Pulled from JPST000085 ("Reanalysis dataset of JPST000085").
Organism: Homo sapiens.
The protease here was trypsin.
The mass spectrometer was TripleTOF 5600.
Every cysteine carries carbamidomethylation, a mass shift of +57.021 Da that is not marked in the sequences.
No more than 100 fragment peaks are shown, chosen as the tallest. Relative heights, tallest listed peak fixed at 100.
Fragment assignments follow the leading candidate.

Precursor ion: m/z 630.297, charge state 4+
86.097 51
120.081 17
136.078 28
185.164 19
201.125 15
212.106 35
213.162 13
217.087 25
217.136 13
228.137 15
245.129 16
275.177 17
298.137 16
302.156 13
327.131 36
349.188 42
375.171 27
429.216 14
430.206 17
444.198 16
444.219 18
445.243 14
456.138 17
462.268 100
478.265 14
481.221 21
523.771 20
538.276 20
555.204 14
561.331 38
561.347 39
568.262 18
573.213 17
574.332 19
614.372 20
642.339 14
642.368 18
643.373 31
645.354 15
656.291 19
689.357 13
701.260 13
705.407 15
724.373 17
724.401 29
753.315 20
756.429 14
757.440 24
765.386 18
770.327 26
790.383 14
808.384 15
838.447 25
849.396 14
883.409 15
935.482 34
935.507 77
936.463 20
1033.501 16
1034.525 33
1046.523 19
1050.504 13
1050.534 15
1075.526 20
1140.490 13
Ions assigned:
m/z 462.268: y4
m/z 86.097: imm L/I
m/z 349.188: y3
m/z 561.331: y5
m/z 327.131: internal NPD
m/z 935.482: y8
m/z 724.401: y6
m/z 136.078: imm Y
m/z 770.327: b7
m/z 838.447: y7
m/z 753.315: b7-NH3
m/z 656.291: b6
m/z 245.129: y2-NH3
m/z 1033.501: y9-NH3
m/z 1050.534: y9
m/z 883.409: b8
m/z 445.243: y4-NH3
m/z 1050.504: b10-H2O
Sequence: TDLNPDNLQGGDDLDPNYVLSSR - 90%
PTMs: none
Elemental formula: C105H164N30O42
Monoisotopic mass: 2517.1619 Da
Share of listed intensity explained: 37%
Source protein: Creatine kinase B-type (CKB, P12277)
Protein positions: 108-130
Protein's organism: Homo sapiens
Order not fixed by the main ion series: T1-D6, Q9-L14, S21-R23